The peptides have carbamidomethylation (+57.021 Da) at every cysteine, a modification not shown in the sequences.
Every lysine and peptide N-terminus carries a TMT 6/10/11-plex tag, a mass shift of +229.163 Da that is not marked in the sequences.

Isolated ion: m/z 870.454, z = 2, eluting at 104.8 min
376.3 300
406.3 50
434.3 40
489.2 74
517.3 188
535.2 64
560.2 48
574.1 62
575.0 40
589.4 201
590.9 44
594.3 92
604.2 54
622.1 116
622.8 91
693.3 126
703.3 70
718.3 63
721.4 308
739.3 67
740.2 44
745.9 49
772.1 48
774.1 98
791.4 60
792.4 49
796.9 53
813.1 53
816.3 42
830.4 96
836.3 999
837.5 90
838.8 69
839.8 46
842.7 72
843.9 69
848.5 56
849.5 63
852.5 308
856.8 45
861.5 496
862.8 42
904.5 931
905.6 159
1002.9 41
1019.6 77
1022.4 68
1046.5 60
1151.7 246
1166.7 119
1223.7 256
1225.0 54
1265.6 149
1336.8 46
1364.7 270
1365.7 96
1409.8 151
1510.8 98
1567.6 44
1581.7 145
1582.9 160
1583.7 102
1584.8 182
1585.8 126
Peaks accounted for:
  376.3 y1
  589.4 y3
  904.5 y5
  1019.6 y6
  1166.7 y7
  1223.7 y8
  1409.8 y10
  517.3 b3
  721.4 b5
  836.3 b6
  1022.4 b7
  1151.7 b8
  1265.6 b9
  1364.7 b10
  703.3 b5-H2O
  489.2 a3
  861.5 prec-H2O^2
  837.5 b6 iso1
  905.6 y5 iso1
  1365.7 b10 iso1
Candidate sequences:
  TGEGFDWENVK, high
Chemical formula: C73[13C]8H120N16[15N]2O24
Monoisotopic mass: 1738.8932 Da
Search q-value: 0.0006
Organism: Paratrimastix pyriformis
Measured neutral mass: 1738.893 Da

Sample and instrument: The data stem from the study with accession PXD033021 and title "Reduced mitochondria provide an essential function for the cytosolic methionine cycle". Taxonomy: Paratrimastix pyriformis. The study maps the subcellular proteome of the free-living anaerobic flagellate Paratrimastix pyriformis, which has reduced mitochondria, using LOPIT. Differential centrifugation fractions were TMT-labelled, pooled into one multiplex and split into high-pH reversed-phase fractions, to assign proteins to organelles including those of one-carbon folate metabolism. Conditions of this sample: material: cells; tmt channels: differential centrifugation subcellular fractions (LOPIT). Digestion protease: trypsin. Data were collected with CID fragmentation on Orbitrap Fusion. Fragments were measured at unit resolution, so match them within 0.5 m/z.